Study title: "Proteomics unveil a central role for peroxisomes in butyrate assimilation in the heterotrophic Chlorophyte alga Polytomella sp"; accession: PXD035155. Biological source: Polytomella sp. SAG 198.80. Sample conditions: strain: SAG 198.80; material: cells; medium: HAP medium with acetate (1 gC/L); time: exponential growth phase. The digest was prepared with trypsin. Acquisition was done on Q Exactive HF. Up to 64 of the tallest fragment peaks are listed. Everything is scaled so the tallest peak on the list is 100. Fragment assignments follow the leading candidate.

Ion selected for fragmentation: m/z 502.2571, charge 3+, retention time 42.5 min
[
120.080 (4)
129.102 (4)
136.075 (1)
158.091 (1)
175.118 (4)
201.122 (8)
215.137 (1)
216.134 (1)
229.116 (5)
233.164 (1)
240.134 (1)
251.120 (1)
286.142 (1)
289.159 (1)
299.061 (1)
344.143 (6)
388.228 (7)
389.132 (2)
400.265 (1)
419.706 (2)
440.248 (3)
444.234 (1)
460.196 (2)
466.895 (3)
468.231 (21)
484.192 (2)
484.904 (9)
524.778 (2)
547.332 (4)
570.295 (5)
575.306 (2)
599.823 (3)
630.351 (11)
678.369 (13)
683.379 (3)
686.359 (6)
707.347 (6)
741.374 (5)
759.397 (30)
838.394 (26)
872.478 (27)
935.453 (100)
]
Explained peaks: y1 +R 175.118; y3 +KP 400.265; y4 +F 547.332; y5 +M 678.369; y6 +C(+57.02) 838.394; y6^2+ 419.706; y7 +P 935.453; y7^2+ 468.231; y8^2+ +L 524.778; b2 +ID 229.116; y1-NH3 158.091; a2 201.122; int. DLD 344.143; imm(F) 120.080
Match: IDLDLPC(+57.02)MFKPR
Confidence: 99%
PTMs: carbamidomethylation on C7
Explained intensity: 58%
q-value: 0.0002
Precursor neutral mass: 1503.749 Da